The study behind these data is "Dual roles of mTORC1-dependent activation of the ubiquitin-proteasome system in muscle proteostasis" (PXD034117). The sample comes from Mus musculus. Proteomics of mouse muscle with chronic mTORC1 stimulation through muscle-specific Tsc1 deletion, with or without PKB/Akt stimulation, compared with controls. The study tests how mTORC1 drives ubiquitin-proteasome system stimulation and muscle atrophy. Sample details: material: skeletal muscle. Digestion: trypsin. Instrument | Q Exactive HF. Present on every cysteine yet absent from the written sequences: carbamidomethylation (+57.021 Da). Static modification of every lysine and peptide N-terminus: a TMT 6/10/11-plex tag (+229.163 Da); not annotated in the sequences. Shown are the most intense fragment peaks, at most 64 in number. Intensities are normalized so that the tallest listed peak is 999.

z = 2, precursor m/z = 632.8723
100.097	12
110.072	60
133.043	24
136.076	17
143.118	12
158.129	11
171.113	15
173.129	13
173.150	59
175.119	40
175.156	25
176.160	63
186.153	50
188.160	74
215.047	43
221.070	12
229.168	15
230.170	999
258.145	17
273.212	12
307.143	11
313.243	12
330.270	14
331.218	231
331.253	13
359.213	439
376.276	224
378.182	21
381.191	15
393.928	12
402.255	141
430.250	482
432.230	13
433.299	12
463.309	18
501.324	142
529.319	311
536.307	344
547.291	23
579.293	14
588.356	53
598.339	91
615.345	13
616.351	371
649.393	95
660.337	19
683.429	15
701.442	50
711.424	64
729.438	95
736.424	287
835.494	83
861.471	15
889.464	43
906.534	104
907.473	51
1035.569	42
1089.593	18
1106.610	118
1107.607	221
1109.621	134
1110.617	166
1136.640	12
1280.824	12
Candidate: EAVSICK
Probability correct: 99%
PTMs: only the fixed ones
Elemental formula: C49[13C]8H99N11[15N]2O16S
Monoisotopic mass: 1263.7263 Da
Precursor mass error: +3.0 ppm
Matched intensity: 76%
Bond coverage: 6 of 6
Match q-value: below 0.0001
Source protein: Protein kinase C alpha type (Prkca, P20444)
Location: 564-570
Protein's organism: Mus musculus
Neutral mass: 1263.730 Da
Order not shown by the fragments: none
Explained peaks:
mz,ion
133.043,immonium C(cam)
143.118,int AV-CO
171.113,int AV
230.170,whole tag
258.145,int AVS
331.218,a1
359.213,b1
376.276,y1
402.255,a2
430.250,b2
501.324,a3
529.319,b3
536.307,y2
588.356,a4
598.339,b4-H2O
616.351,b4
649.393,y3
701.442,a5
711.424,b5-H2O
729.438,b5
736.424,y4
835.494,y5
861.471,a6
889.464,b6
906.534,y6